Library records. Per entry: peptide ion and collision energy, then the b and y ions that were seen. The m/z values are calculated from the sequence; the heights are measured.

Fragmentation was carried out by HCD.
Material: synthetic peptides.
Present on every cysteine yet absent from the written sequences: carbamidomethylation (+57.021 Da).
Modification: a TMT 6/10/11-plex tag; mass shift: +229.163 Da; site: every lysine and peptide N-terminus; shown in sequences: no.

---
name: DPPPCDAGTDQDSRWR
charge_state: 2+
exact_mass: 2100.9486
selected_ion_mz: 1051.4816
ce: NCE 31
data:
  175.119: 0.010  # y1+
  345.197: 0.110  # b1+
  604.331: 0.050  # y4+
  782.334: 0.040  # y13++
  830.860: 0.060  # y14++
  847.417: 0.040  # y6+
  871.386: 0.040  # b14++
  879.387: 1.000  # y15++
  1191.550: 0.030  # y10+

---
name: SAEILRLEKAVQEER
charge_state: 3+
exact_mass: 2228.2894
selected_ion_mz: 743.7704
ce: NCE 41
data:
  175.119: 0.250  # y1+
  304.162: 0.200  # y2+
  317.202: 0.040  # b1+
  388.239: 0.030  # b2+
  433.204: 0.010  # y3+
  450.279: 0.020  # b6++
  517.282: 0.080  # b3+
  544.817: 0.010  # y7++
  561.263: 0.010  # y4+
  630.366: 0.060  # b4+
  660.331: 0.010  # y5+
  731.368: 0.020  # y6+
  743.450: 1.000  # b5+
  743.931: 0.080  # y10++
  785.490: 0.020  # b10++
  835.024: 0.010  # b11++
  857.015: 0.020  # y12++
  899.054: 0.020  # b12++
  899.551: 0.020  # b6+
  963.575: 0.020  # b13++
  1028.096: 0.050  # b14++
  1088.626: 0.010  # y7+
  1217.669: 0.010  # y8+
  1330.753: 0.020  # y9+

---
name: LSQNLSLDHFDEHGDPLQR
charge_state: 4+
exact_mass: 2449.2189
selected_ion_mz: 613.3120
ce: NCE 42
data:
  175.119: 0.180  # y1+
  257.161: 0.010  # y4++
  303.178: 0.040  # y2+
  343.254: 0.200  # b1+
  411.714: 0.040  # y7++
  416.262: 0.040  # y3+
  430.286: 0.230  # b2+
  513.314: 1.000  # y4+
  558.345: 0.320  # b3+
  607.283: 0.020  # y10++
  619.341: 0.020  # b9++
  628.341: 0.020  # y5+
  672.388: 0.340  # b4+
  675.813: 0.030  # y11++
  685.363: 0.090  # y6+
  750.388: 0.020  # b11++
  785.472: 0.030  # b5+
  822.422: 0.040  # y7+
  872.504: 0.030  # b6+
  951.464: 0.030  # y8+
  1066.491: 0.040  # y9+
  1100.615: 0.030  # b8+
  1213.560: 0.030  # y10+

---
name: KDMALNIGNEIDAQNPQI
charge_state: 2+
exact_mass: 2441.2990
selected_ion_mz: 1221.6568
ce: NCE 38
data:
  260.160: 0.170  # y2+
  357.213: 0.930  # y3+
  471.256: 0.120  # y4+
  587.428: 0.280  # b1+
  702.455: 0.690  # b2+
  708.408: 0.450  # b9++
  772.929: 1.000  # b10++
  829.471: 0.170  # b11++
  833.496: 0.240  # b3+
  886.984: 0.770  # b12++
  904.533: 0.440  # b4+
  922.503: 0.230  # b13++
  986.532: 0.070  # b14++
  1017.617: 0.360  # b5+
  1043.554: 0.060  # b15++
  1131.660: 0.860  # b6+
  1244.744: 0.240  # b7+
  1301.765: 0.110  # b8+
  1415.808: 0.130  # b9+
  1544.851: 0.100  # b10+

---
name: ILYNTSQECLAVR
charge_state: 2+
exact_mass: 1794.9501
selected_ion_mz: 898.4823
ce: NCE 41
data:
  175.119: 0.700  # y1+
  274.187: 0.080  # y2+
  343.254: 1.000  # b1+
  345.224: 0.110  # y3+
  456.338: 0.560  # b2+
  458.309: 0.100  # y4+
  618.339: 0.220  # y5+
  619.402: 0.220  # b3+
  733.445: 0.230  # b4+
  747.382: 0.050  # y6+
  834.492: 0.120  # b5+
  875.440: 0.040  # y7+
  921.524: 0.090  # b6+
  962.472: 0.080  # y8+
  1049.583: 0.050  # b7+
  1063.520: 0.070  # y9+
  1177.563: 0.080  # y10+
  1338.656: 0.020  # b9+
  1340.626: 0.090  # y11+
  1453.710: 0.090  # y12+
  1621.846: 0.020  # b12+

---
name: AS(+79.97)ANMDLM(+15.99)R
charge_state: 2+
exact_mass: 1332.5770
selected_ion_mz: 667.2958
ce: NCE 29
data:
  175.119: 0.540  # y1+
  301.207: 0.320  # b1+
  322.154: 0.070  # y2+
  435.238: 1.000  # y3+
  468.206: 0.380  # b2+
  539.243: 0.090  # b3+
  653.286: 0.150  # b4+
  784.326: 0.120  # b5+
  795.349: 0.050  # y6+
  866.386: 0.290  # y7+
  899.353: 0.630  # b6+
  1012.437: 0.120  # b7+

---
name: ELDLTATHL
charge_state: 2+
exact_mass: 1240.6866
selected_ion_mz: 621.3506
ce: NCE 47
data:
  269.161: 0.220  # y2+
  359.213: 0.320  # b1+
  370.208: 0.020  # y3+
  472.297: 0.140  # b2+
  587.324: 1.000  # b3+
  700.408: 0.240  # b4+
  801.456: 0.180  # b5+
  872.493: 0.050  # b6+
  973.540: 0.010  # b7+

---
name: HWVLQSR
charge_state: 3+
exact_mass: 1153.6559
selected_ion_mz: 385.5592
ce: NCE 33
data:
  175.119: 0.260  # y1+
  184.118: 0.050  # b1++
  252.150: 0.010  # y4++
  262.151: 0.090  # y2+
  277.158: 0.280  # b2++
  326.692: 0.040  # b3++
  367.229: 1.000  # b1+
  390.210: 0.260  # y3+
  503.294: 0.670  # y4+
  553.308: 0.240  # b2+
  602.362: 0.200  # y5+
  652.377: 0.070  # b3+
  788.441: 0.020  # y6+

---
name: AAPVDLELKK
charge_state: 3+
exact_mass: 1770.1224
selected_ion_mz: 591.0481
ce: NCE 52
data:
  301.207: 1.000  # b1+
  372.244: 0.650  # b2+
  376.276: 0.350  # y1+
  423.812: 0.020  # y3++
  469.297: 0.060  # b3+
  544.876: 0.020  # y5++
  568.366: 0.060  # b4+
  683.393: 0.360  # b5+
  733.534: 0.040  # y2+
  796.477: 0.040  # b6+
  846.618: 0.020  # y3+
  925.519: 0.050  # b7+
  975.660: 0.010  # y4+

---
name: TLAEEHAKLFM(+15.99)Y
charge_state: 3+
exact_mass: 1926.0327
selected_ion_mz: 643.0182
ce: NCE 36
data:
  182.081: 0.023  # y1+
  329.117: 0.070  # y2+
  331.218: 0.070  # b1+
  444.302: 0.140  # b2+
  455.745: 0.628  # b6++
  476.185: 0.023  # y3+
  491.264: 0.279  # b7++
  515.339: 0.244  # b3+
  577.815: 0.023  # y7++
  644.382: 0.605  # b4+
  669.893: 0.291  # b8++
  726.435: 0.116  # b9++
  773.424: 1.000  # b5+
  799.969: 0.047  # b10++
  910.483: 0.058  # b6+
  946.527: 0.058  # y5+
  981.520: 0.047  # b7+
  1017.564: 0.058  # y6+

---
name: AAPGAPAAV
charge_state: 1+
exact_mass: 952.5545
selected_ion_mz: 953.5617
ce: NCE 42
data:
  118.086: 0.010  # y1+
  189.123: 0.050  # y2+
  260.160: 0.020  # y3+
  301.207: 1.000  # b1+
  357.213: 0.120  # y4+
  372.244: 0.610  # b2+
  469.297: 0.040  # b3+
  526.319: 0.220  # b4+
  597.356: 0.060  # b5+